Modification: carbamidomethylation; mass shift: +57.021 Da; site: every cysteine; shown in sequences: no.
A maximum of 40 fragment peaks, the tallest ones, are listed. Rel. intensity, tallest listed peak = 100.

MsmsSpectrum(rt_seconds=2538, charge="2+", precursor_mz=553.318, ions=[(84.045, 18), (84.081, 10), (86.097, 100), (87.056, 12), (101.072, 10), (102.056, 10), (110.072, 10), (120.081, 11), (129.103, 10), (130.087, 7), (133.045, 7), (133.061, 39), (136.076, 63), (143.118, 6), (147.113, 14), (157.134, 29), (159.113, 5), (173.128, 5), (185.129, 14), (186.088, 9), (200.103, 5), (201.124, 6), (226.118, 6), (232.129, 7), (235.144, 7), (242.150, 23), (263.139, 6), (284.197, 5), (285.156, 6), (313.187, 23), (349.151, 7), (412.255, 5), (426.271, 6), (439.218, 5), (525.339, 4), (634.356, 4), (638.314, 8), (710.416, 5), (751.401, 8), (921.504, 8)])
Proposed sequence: ALGLIAQYEK
Estimated confidence: 99%
Other contenders: none close
Mods: none
Elemental formula: C51H84N12O15
Theoretical neutral mass: 1104.6179 Da
Explained intensity: 64%
Backbone bonds with an ion: 6 of 9
Precursor neutral mass: 1104.621 Da
Order not shown by the fragments: A1-L2, A6-Q7, Y8-E9
Ions assigned:
y1: 147.113
y3: 439.218
y5: 638.314
y6: 751.401
y8: 921.504
b2: 185.129
b3: 242.150
y1-H2O: 129.103
y1-NH3: 130.087
a2: 157.134
int. AQ: 200.103
int. LGL: 284.197
E-H2O immonium: 84.045
K-NH3 immonium: 84.081
L/I immonium: 86.097
Q immonium: 101.072
E immonium: 102.056
Y immonium: 136.076
Probably co-isolated: IQAIVGQYVN, 2+, precursor 552.81. Ions: y1 133.061, y2 232.129, b3 313.187, b4 426.271, b5 525.339, b7 710.416

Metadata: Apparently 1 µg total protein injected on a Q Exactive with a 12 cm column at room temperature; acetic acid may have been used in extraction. The digestion used trypsin. Fragmentation | HCD.